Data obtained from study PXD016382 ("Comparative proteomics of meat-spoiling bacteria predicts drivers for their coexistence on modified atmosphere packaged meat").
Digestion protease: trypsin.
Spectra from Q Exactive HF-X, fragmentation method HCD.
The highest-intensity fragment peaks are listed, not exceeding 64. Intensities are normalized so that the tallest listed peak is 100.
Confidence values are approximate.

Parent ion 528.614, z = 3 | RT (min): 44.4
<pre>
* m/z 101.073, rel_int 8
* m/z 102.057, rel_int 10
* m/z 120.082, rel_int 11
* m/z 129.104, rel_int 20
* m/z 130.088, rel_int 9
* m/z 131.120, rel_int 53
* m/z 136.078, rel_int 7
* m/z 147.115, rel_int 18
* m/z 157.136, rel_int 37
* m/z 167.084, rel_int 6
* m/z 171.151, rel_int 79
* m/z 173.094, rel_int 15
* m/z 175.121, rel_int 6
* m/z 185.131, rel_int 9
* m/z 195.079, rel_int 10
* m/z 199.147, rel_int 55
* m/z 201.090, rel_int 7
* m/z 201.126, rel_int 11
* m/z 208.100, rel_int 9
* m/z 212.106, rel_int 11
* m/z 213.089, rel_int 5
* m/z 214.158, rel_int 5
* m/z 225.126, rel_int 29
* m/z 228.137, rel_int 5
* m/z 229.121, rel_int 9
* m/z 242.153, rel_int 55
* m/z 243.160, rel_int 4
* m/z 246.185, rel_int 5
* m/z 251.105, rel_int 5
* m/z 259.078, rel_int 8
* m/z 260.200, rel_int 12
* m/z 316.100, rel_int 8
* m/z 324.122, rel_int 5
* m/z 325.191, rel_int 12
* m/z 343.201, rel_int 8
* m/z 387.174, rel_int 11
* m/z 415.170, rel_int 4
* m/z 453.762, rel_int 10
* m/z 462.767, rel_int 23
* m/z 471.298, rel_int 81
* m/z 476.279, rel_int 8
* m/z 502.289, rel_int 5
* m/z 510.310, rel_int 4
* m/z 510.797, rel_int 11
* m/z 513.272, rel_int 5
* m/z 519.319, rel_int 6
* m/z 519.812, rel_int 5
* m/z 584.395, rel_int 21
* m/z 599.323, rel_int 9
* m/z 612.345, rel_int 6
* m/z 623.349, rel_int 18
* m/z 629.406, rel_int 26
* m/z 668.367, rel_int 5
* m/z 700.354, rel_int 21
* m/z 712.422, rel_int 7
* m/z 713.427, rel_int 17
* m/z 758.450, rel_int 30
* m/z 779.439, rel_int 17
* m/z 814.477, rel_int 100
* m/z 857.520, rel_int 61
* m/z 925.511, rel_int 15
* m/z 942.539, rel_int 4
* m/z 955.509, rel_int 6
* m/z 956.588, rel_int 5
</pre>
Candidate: AISDLENEKFVYR, good, 90%
PTMs: none | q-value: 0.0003 | Precursor neutral mass: 1582.820 Da
Assigned peaks:
157.14 → a2
700.35 → y11^2+
120.08 → imm(F)
102.06 → imm(E)
599.32 → y9^2+
185.13 → b2
712.42 → y5
136.08 → imm(Y)
175.12 → y1
955.51 → y7